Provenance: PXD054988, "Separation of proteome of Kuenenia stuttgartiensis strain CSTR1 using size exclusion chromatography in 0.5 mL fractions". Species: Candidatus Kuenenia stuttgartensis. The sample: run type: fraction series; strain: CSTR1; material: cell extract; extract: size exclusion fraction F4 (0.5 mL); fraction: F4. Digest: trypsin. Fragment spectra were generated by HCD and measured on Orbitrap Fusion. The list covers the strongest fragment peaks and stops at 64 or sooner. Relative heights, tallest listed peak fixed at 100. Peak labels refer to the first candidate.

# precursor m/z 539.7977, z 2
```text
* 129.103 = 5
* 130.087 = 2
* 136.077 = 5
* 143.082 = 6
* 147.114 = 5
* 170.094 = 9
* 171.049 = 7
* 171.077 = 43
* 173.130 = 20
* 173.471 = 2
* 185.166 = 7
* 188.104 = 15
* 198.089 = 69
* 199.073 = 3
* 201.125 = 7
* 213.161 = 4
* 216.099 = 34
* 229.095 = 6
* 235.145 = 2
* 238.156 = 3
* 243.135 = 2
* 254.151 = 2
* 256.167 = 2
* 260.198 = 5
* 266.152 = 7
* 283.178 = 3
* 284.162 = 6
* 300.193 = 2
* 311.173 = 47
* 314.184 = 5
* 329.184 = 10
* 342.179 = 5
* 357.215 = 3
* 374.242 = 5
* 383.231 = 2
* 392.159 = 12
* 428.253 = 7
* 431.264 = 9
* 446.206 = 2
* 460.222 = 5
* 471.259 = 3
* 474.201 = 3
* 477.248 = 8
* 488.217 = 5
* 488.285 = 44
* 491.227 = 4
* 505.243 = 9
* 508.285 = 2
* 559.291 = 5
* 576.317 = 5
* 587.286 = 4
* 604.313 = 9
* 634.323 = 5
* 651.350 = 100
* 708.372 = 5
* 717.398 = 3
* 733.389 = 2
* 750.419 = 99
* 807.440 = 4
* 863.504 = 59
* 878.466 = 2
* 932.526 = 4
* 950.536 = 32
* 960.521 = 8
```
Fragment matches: 129.103 y1-18 | 130.087 y1-17 | 136.077 immonium Y | 147.114 y1 | 173.130 internal SI-28 | 185.166 internal IV-28 | 188.104 a2 | 198.089 b2-18 | 201.125 internal SI | 213.161 internal IV | 216.099 b2 | 229.095 internal GGN | 260.198 y2 | 300.193 internal SIV | 311.173 b3-18 | 329.184 b3 | 342.179 internal GGNI | 357.215 y3-17 | 374.242 y3 | 392.159 internal YGGN | 428.253 b4 | 431.264 y4 | 471.259 y5-17 | 488.285 y5 | 634.323 y6-17 | 651.350 y6 | 733.389 y7-17 | 750.419 y7 | 863.504 y8 | 932.526 y9-18 | 950.536 y9
Possible peptides:
  [Carbamidomethyl]-ASIVYGGNIK: probable
Modified residues: carbamidomethylation on the N-terminus
Monoisotopic mass: 1077.5819 Da
Error: -0.9 ppm
Measured neutral mass: 1077.581 Da
Order not fixed by the main ion series: none